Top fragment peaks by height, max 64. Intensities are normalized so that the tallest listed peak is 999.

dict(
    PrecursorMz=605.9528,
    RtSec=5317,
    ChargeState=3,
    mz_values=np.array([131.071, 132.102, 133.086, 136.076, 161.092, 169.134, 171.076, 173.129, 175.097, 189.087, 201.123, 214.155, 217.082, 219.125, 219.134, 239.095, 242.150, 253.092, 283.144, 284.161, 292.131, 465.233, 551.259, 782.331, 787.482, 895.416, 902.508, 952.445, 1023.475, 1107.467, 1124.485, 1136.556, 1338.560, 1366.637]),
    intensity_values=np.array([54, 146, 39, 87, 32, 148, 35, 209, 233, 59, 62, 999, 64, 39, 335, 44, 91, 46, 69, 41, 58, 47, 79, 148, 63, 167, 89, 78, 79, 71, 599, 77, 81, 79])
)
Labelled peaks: 132.102: y1, 219.134: y2, 242.150: b2, 952.445: b8, 1023.475: b9, 1136.556: b10, 201.123: y2-H2O, 214.155: a2, 161.092: int. TS-CO, 171.076: int. TS-H2O, 189.087: int. TS, 217.082: int. SE, 253.092: int. DH
Proposed sequence: [+57.0215]-AISEELDHALNDMTSI, 0.35; or another sequence or form, 0.65
Precursor neutral mass: 1814.837 Da

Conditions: The sample comes from Mus musculus. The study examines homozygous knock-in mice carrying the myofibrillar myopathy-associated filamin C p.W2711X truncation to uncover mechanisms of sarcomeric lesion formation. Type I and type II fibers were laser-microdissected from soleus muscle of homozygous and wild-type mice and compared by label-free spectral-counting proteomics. Digest: trypsin. Analysis was carried out on Q Exactive.